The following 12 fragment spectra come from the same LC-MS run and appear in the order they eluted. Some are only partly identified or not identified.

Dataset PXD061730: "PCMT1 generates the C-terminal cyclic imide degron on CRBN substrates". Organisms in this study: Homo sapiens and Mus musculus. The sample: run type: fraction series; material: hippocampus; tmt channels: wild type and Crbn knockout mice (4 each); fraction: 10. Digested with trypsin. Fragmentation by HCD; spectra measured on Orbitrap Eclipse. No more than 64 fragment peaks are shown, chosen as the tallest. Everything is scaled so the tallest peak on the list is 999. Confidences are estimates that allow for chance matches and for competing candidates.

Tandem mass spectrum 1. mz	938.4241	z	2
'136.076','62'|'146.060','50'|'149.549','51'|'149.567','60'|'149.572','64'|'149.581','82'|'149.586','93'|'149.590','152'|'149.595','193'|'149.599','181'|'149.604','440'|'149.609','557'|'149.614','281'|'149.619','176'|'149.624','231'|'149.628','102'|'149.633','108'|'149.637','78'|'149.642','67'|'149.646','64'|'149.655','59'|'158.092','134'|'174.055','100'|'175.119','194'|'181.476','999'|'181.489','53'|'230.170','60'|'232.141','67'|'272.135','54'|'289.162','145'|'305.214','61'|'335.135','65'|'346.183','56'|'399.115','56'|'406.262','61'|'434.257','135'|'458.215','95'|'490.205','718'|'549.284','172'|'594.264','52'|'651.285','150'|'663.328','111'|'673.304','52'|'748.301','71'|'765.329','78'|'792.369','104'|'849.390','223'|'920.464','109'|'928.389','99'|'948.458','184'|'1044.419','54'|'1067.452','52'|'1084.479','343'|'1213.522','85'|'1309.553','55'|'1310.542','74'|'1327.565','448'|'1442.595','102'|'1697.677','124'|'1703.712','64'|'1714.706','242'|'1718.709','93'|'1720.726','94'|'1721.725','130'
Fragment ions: imm Y 136.076, y1-NH3 158.092, y1 175.119, y2 232.141, y3-NH3 272.135, y3 289.162, tag ion 305.214, int YNG 335.135, a1 406.262, b1 434.257, y4-NH3 490.205, b2 549.284, y5 594.264, y6 651.285, b3 663.328, y7-NH3 748.301, y7 765.329, b4 792.369, b5 849.390, a6 920.464, y8 928.389, b6 948.458, y10-NH3 1067.452, y10 1084.479, y11 1213.522, y12-H2O 1309.553, y12-NH3 1310.542, y12 1327.565, y13 1442.595
Call: [+304.2071]-EDNEGVYNGSW[+31.9898]GGR, probability 0.80; or something unlisted, probability 0.20

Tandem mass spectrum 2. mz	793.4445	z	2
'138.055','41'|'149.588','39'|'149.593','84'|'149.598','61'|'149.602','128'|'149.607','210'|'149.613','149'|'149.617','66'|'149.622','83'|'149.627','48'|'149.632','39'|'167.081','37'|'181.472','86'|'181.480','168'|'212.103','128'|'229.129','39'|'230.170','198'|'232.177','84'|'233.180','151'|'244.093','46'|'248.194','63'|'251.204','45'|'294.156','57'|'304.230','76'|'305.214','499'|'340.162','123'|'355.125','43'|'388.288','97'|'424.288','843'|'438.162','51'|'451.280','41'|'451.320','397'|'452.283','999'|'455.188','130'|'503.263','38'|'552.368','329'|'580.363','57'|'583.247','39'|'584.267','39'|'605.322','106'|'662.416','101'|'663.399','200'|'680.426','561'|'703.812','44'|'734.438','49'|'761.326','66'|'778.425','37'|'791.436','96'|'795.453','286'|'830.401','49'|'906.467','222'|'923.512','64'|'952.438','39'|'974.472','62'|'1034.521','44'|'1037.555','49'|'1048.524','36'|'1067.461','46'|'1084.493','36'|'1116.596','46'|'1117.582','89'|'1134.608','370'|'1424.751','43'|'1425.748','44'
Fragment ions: int PN 212.103, int QN[+0.9840] 244.093, tag ion 305.214, int PNQ 340.162, a1 424.288, y1 451.320, b1 452.283, int PNQN[+0.9840] 455.188, y2 552.368, int PNQN[+0.9840]Q 583.247, y3-H2O 662.416, y3-NH3 663.399, y3 680.426, y4-NH3 778.425, b4 791.436, y4 795.453, b5 906.467, y5 923.512, b6 1034.521, y6 1037.555, y7-H2O 1116.596, y7-NH3 1117.582, y7 1134.608
Call: [+304.2071]-FPNQN[+0.9840]QTK[+304.2071], probability 0.99
Calculated mass: 1584.8757 Da
Cleavages seen: 7 of 7
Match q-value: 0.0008
Organism: Mus musculus

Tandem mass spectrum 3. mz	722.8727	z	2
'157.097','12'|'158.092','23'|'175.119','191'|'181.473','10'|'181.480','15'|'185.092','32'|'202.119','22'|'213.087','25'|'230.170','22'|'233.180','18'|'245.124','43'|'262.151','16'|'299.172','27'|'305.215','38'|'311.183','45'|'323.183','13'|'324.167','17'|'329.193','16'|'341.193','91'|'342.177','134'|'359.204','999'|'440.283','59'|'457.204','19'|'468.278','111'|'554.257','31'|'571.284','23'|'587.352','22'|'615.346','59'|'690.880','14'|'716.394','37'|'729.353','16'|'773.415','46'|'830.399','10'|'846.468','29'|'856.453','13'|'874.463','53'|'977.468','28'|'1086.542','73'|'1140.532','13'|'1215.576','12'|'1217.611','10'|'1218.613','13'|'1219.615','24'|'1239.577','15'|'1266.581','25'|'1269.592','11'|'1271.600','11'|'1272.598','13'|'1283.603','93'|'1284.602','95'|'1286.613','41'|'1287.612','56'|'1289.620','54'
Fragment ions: int PS-CO 157.097, y1-NH3 158.092, y1 175.119, int PS 185.092, int PD 213.087, y2-NH3 245.124, y2 262.151, tag ion 305.215, y3-H2O 341.193, y3-NH3 342.177, y3 359.204, a1 440.283, y4-NH3 457.204, b1 468.278, y5-NH3 554.257, y5 571.284, a2 587.352, b2 615.346, b3 716.394, y7 729.353, b4 773.415, y8 830.399, a5 846.468, b5-H2O 856.453, b5 874.463, y9 977.468, b7 1086.542
Call: [+304.2071]-YFTGTPDPSR, probability 0.99
Calculated mass: 1443.7319 Da
Cleavages seen: 8 of 9
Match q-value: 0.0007
Peptide ends: one end was not made by the enzyme

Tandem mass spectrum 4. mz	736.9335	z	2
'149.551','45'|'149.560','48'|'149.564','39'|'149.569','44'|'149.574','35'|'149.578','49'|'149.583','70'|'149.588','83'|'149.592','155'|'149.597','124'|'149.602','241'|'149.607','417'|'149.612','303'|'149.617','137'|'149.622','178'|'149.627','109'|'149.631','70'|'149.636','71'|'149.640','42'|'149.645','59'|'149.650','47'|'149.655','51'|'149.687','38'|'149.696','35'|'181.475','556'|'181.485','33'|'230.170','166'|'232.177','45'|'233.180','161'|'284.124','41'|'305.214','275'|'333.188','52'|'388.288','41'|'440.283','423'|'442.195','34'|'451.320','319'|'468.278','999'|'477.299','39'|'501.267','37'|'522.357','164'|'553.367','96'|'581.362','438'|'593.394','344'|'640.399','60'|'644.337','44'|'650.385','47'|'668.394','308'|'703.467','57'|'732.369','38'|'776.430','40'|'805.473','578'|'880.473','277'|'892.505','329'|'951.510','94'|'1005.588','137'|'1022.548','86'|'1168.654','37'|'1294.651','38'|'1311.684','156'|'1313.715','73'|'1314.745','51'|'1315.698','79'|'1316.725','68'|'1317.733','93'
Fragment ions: int PDA 284.124, tag ion 305.214, a1 440.283, y1 451.320, b1 468.278, y2 522.357, a2 553.367, b2 581.362, y3 593.394, a3 640.399, b3-H2O 650.385, b3 668.394, y5 805.473, b5 880.473, y6 892.505, b6 951.510, y7 1005.588, b7 1022.548
Call: [+304.2071]-YISPDAAK[+304.2071], probability 0.99
Calculated mass: 1471.8532 Da
Cleavages seen: 6 of 7
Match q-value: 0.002

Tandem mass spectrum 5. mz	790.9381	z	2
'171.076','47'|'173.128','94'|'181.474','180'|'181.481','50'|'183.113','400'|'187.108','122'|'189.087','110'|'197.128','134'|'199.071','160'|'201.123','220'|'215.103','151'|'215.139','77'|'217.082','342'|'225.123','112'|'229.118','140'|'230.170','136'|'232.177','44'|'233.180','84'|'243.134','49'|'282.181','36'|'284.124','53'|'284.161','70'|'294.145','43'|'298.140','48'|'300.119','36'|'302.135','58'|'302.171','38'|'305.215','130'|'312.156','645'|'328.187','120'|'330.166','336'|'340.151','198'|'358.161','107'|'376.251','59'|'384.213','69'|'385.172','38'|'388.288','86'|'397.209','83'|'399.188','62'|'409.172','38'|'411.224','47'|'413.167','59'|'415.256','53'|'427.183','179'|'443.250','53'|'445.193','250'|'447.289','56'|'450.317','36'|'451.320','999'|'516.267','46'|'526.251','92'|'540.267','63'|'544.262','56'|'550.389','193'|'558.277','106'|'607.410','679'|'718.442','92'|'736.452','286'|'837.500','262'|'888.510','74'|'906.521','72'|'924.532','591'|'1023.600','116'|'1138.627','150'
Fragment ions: int ST-H2O 171.076, a2 173.128, b2-H2O 183.113, int VS 187.108, int ST 189.087, int SE-H2O 199.071, b2 201.123, int DV 215.103, int EI-CO 215.139, int SE 217.082, int EI-H2O 225.123, int ID 229.118, int EI 243.134, int DVS-H2O 284.124, int DVS 302.135, a3 302.171, tag ion 305.215, b3-H2O 312.156, int IDV 328.187, b3 330.166, int EID-H2O 340.151, int EID 358.161, a4 415.256, b4 443.250, int SEID 445.193, y1 451.320, b5-H2O 540.267, y2 550.389, b5 558.277, y3 607.410, y4-H2O 718.442, y4 736.452, y5 837.500, y6-H2O 906.521, y6 924.532, y7 1023.600, y8 1138.627
Call: LSEIDVSTEGVK[+304.2071], probability 0.99
Calculated mass: 1579.8630 Da
Cleavages seen: 10 of 11
Organism: Mus musculus

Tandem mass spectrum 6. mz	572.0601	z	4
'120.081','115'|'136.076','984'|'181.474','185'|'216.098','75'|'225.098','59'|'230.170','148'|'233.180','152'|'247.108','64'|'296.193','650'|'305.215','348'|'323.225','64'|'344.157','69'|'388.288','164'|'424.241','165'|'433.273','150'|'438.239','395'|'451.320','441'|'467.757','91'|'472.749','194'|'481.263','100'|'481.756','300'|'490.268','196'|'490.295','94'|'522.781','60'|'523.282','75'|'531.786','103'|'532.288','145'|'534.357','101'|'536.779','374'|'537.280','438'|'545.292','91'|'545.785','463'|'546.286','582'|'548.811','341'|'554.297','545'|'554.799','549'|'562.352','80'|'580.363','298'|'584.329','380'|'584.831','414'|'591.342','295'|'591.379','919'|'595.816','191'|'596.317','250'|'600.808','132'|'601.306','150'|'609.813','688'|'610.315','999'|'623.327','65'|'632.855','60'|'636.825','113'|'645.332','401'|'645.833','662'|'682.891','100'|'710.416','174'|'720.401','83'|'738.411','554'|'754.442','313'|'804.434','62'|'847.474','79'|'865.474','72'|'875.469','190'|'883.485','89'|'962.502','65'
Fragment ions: imm F 120.081, imm Y 136.076, int SQ 216.098, int HS 225.098, y3²⁺ 296.193, tag ion 305.215, int SQQ 344.157, b1 433.273, b5²⁺ 438.239, y1 451.320, b6-H2O²⁺ 472.749, b6²⁺ 481.756, b2 490.295, y2 534.357, b7-H2O²⁺ 536.779, b7-H2O²⁺+i 537.280, b7²⁺ 545.785, b7²⁺+i 546.286, b3 591.342, y3 591.379, b8-H2O²⁺ 600.808, b8-H2O²⁺+i 601.306, b8²⁺ 609.813, b8²⁺+i 610.315, b9-NH3²⁺ 636.825, b9²⁺ 645.332, a4 710.416, b4-H2O 720.401, b4 738.411, y4 754.442, a5 847.474, y5-H2O 865.474, b5 875.469, y5 883.485, b6 962.502
Call: [+304.2071]-QGTFHSQQALEYGT[-18.0106]K[+304.2071], probability 0.90
Calculated mass: 2284.2097 Da
Cleavages seen: 14 of 14
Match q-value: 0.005

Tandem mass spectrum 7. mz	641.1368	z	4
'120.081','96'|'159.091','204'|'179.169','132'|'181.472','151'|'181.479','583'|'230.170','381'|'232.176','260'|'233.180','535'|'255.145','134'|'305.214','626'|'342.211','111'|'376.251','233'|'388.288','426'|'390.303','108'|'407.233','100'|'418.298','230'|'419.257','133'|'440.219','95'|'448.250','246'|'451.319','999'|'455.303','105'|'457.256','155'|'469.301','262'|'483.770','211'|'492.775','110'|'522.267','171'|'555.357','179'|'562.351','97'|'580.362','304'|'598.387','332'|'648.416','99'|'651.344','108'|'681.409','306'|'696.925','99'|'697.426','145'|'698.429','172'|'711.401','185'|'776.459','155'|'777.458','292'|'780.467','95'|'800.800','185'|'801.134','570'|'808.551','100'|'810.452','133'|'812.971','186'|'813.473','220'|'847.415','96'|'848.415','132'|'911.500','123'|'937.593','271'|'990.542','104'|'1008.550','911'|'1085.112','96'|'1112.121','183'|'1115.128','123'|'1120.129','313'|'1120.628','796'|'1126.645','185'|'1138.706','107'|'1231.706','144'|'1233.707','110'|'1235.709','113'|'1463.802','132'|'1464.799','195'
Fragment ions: tag ion 305.214, b1 376.251, y1 451.319, b3²⁺ 469.301, y2-H2O 562.351, y2 580.362, y3 681.409, b2 808.551, y4 810.452, y9²⁺ 812.971, y9²⁺+i 813.473, y5 911.500, b3 937.593, y6-H2O 990.542, y6 1008.550
Call: [+304.2071]-AK[+304.2071]EPSK[+304.2071]PTETEK[+304.2071], probability 0.99
Calculated mass: 2560.5218 Da
Cleavages seen: 9 of 11
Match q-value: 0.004
Organism: Mus musculus

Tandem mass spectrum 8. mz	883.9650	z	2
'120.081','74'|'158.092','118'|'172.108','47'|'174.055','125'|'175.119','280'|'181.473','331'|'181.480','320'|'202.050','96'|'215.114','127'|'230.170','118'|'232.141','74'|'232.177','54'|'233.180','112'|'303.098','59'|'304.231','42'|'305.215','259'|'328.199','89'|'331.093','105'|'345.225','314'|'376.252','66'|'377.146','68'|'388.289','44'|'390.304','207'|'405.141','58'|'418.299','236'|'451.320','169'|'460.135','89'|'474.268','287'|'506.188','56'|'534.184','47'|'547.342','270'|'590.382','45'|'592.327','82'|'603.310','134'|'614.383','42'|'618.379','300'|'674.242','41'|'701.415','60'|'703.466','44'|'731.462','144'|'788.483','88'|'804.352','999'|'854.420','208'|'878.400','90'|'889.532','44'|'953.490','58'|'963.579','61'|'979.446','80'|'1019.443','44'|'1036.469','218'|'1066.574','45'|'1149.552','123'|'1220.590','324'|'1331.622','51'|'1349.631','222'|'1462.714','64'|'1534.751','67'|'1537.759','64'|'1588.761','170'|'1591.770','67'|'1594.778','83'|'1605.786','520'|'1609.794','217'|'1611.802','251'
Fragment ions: y1-NH3 158.092, y1 175.119, y2-NH3 215.114, y2 232.141, tag ion 305.215, y3-NH3 328.199, y3 345.225, int TGW[+31.9898] 377.146, a1 390.304, int GW[+31.9898]E 405.141, b1 418.299, y4 474.268, int TGW[+31.9898]E 506.188, int GW[+31.9898]EE 534.184, b2 547.342, a3 590.382, y5 603.310, b3 618.379, a4 703.466, b4 731.462, b5 788.483, y6-NH3 804.352, y7 878.400, b6 889.532, y8 979.446, y9-NH3 1019.443, y9 1036.469, y10 1149.552, y11 1220.590, y12-H2O 1331.622, y12 1349.631
Call: [+304.2071]-LEALGTGW[+31.9898]EELGR, probability 0.90
Calculated mass: 1765.9171 Da
Cleavages seen: 11 of 12
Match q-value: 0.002

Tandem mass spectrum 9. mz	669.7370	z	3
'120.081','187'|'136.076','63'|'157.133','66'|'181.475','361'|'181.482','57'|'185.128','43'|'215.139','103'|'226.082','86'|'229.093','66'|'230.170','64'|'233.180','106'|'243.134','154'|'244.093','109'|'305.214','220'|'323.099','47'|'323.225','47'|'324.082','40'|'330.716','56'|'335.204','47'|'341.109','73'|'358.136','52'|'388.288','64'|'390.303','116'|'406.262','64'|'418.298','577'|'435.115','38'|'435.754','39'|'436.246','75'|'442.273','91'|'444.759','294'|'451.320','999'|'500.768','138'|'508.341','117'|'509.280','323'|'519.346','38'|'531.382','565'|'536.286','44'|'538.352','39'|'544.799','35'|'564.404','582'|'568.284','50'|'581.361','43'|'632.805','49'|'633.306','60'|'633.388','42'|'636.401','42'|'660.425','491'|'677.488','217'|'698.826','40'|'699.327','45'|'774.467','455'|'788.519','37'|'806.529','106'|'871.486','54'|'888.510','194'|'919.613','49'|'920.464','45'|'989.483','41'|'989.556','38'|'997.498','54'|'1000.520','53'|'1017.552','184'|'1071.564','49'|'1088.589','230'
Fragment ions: int AL-CO 157.133, int AL 185.128, int LE-CO 215.139, int EN-H2O 226.082, int NN 229.093, int LE 243.134, int EN 244.093, tag ion 305.214, int ENN 358.136, a1 390.303, b1 418.298, y1 451.320, b2 531.382, y2 564.404, b3 660.425, y3 677.488, b4 774.467, y4-H2O 788.519, y4 806.529, b5-NH3 871.486, b5 888.510, y5 919.613, a6 989.556, b6-NH3 1000.520, b6 1017.552, b7-NH3 1071.564, b7 1088.589
Call: [+304.2071]-ILENNEALELLK[+304.2071], probability 0.99
Calculated mass: 2006.1909 Da
Cleavages seen: 11 of 11
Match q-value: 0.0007
Peptide ends: one end was not made by the enzyme

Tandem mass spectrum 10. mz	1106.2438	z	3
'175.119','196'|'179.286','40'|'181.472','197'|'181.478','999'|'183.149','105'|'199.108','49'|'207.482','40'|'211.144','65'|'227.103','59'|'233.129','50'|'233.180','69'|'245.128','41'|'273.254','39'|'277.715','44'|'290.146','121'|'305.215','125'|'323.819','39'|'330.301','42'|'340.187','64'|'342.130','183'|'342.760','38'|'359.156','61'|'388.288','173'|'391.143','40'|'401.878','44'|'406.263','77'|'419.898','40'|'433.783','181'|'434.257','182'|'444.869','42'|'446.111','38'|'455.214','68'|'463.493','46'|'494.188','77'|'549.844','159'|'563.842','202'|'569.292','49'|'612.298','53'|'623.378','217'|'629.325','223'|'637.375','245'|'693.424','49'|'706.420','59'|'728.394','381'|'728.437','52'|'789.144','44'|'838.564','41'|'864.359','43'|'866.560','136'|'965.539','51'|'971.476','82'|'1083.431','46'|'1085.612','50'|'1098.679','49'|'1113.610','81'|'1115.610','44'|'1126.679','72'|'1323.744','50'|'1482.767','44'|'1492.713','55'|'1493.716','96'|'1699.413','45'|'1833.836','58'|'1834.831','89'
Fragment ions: y1 175.119, y2 290.146, tag ion 305.215, int IPE 340.187, int PED 342.130, a1 406.263, b2²⁺ 433.783, b1 434.257, int IPED 455.214, b4²⁺ 563.842, y5-NH3 612.298, y5 629.325, b5²⁺ 637.375, int K[+304.2071]PY 693.424, y6 728.394, a2 838.564, b2 866.560, y8 971.476, a4 1098.679, b4 1126.679, y12 1492.713, y12+i 1493.716, y15 1833.836, y15+i 1834.831
Call: [+304.2071]-EK[+304.2071]PYFPIPEDC[+57.0215]TFIQN[+0.9840]VPLEDR, probability 0.95
Calculated mass: 3315.6983 Da
Cleavages seen: 11 of 21
Organism: Mus musculus

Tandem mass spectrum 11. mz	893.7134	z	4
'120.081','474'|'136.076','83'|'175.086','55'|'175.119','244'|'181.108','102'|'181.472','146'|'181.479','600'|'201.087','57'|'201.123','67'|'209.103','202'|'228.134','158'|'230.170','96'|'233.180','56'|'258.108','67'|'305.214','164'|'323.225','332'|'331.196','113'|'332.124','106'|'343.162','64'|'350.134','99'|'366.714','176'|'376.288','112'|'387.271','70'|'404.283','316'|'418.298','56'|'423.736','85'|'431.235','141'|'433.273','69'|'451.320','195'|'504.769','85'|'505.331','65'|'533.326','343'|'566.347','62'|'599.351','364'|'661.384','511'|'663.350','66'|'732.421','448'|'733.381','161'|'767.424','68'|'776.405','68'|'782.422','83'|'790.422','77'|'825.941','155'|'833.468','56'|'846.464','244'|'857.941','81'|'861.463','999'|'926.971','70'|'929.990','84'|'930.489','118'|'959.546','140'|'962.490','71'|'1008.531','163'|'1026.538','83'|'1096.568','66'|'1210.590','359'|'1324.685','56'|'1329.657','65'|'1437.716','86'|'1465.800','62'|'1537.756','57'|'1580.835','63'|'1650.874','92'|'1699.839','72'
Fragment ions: imm F 120.081, tag ion 305.214, b1 433.273, y1 451.320, y6-H2O²⁺ 504.769, y2 566.347, b4 733.381, y4 782.422, b5 846.464, b6 959.546, y6-H2O 1008.531, y6 1026.538
Call: [+304.2071]-QGENLILGFSIGGGIDQDPSQNPFSEDK[+304.2071] at M+1, probability 0.90
Calculated mass: 3569.8135 Da
Cleavages seen: 8 of 27
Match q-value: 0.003

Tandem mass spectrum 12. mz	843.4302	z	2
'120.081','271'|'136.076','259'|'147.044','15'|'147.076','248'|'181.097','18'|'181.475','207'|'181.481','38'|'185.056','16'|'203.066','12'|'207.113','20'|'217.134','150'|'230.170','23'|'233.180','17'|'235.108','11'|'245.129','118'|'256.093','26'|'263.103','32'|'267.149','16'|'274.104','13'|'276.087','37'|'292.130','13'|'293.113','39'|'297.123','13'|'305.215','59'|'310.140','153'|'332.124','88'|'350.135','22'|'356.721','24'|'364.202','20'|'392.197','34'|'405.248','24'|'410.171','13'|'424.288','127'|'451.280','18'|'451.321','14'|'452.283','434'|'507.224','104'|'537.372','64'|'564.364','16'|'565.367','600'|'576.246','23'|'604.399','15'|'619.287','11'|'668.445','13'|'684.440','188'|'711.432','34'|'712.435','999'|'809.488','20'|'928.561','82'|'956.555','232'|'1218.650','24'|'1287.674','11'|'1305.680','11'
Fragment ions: imm F 120.081, imm Y 136.076, y1 147.076, int DS-H2O 185.056, int DS 203.066, int AY-CO 207.113, int FP-CO 217.134, int AY 235.108, int FP 245.129, int DSA-H2O 256.093, int FD 263.103, int DSA 274.104, y2-H2O 292.130, y2-NH3 293.113, tag ion 305.215, y2 310.140, int FDS-H2O 332.124, int FDS 350.135, int FPF 392.197, int FFD 410.171, a1 424.288, b1 452.283, int PFFD 507.224, a2 537.372, b2 565.367, a3 684.440, b3 712.435, b4 809.488, a5 928.561, b5 956.555, b7 1218.650, b8-H2O 1287.674, b8 1305.680
Call: [+304.2071]-FLFPFFDSAYQ, probability 0.99
Calculated mass: 1684.8462 Da
Cleavages seen: 9 of 10
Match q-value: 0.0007
Peptide ends: one end was not made by the enzyme